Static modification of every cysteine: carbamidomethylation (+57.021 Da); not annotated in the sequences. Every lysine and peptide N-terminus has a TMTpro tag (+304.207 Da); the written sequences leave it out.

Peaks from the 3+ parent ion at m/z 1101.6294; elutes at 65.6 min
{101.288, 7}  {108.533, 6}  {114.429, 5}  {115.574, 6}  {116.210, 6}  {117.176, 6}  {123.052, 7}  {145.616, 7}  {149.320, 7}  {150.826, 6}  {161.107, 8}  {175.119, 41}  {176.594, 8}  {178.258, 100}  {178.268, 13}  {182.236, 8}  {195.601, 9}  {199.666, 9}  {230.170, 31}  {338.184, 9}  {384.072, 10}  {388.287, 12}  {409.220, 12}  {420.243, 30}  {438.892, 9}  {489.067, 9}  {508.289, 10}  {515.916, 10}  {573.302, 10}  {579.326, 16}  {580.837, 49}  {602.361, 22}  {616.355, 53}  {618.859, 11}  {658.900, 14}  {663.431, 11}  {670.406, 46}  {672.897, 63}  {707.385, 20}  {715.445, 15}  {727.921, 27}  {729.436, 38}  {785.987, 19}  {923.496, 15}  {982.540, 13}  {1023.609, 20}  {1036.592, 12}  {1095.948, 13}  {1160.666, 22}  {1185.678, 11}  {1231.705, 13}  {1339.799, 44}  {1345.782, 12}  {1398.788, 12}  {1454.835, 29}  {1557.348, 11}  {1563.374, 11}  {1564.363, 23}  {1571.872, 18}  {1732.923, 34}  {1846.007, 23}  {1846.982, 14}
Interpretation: DNGKHALIIYDDLSKQAVAYR (prob. 0.99)
Modifications: only the fixed ones; Calculated mass: 3301.8604 Da; Error: +1.8 ppm; Explained intensity: 58%; Protein match: ATP synthase F(1) complex subunit alpha, mitochondrial (Atp5f1a, Q03265); Residues: 302-322; Species: Mus musculus; Order taken from the database: N2-K4, Y10-D11, L13-K15
Interpreted peaks: y(1) = 175.119, y(2) = 338.184, y(3) = 409.220, y(4) = 508.289, y(5) = 579.326, y(6) = 707.385, y(9) = 1339.799, y(9)²⁺ = 670.406, y(10) = 1454.835, y(10)²⁺ = 727.921, y(12) = 1732.923, y(13) = 1846.007, y(13)²⁺ = 923.496, y(15)²⁺ = 1036.592, b(1) = 420.243, b(4) = 1023.609, b(5) = 1160.666, b(5)²⁺ = 580.837, b(6) = 1231.705, b(6)²⁺ = 616.355, b(7)²⁺ = 672.897, b(8)²⁺ = 729.436, b(9)²⁺ = 785.987, b(12)²⁺ = 982.540, b(3)-H2O = 573.302, p-NH3³⁺ = 1095.948

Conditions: Organism: Mus musculus. Sample conditions: material: heart. The proteins had been digested by trypsin. Run on Orbitrap Fusion Lumos, fragmented with HCD.